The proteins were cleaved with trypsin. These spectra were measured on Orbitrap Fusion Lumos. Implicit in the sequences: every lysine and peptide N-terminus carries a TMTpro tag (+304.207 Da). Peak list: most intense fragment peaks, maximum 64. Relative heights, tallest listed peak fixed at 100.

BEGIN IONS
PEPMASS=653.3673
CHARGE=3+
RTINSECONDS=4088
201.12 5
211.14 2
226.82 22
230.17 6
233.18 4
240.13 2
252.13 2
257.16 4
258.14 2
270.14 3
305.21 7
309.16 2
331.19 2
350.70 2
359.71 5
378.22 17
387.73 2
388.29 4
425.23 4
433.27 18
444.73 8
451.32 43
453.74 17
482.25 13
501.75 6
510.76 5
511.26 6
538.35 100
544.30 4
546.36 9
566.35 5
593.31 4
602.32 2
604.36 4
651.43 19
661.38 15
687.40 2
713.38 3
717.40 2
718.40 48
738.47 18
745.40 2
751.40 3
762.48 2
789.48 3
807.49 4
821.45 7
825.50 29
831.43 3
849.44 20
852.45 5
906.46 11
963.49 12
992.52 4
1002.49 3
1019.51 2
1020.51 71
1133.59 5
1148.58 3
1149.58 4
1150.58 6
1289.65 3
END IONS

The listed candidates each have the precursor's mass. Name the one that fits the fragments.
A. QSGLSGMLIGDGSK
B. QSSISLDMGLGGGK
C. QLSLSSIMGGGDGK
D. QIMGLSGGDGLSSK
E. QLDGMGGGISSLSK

E; QLDGMGGGISSLSK. Matched b and y ions by option: 3 for A, 2 for B, 3 for C, 5 for D and 14 for E.

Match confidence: very strong
Peak identities:
| m/z | ion |
|---|---|
| 201.12 | int IS |
| 240.13 | int GIS-H2O |
| 258.14 | int GIS |
| 305.21 | tag ion |
| 433.27 | b1 |
| 451.32 | y1 |
| 538.35 | y2 |
| 546.36 | b2 |
| 651.43 | y3 |
| 661.38 | b3 |
| 718.40 | b4 |
| 738.47 | y4 |
| 807.49 | y5-H2O |
| 821.45 | a5 |
| 825.50 | y5 |
| 831.43 | b5-H2O |
| 849.44 | b5 |
| 906.46 | b6 |
| 963.49 | b7 |
| 992.52 | a8 |
| 1002.49 | b8-H2O |
| 1020.51 | b8 |
| 1133.59 | b9 |
| 1289.65 | b11-H2O |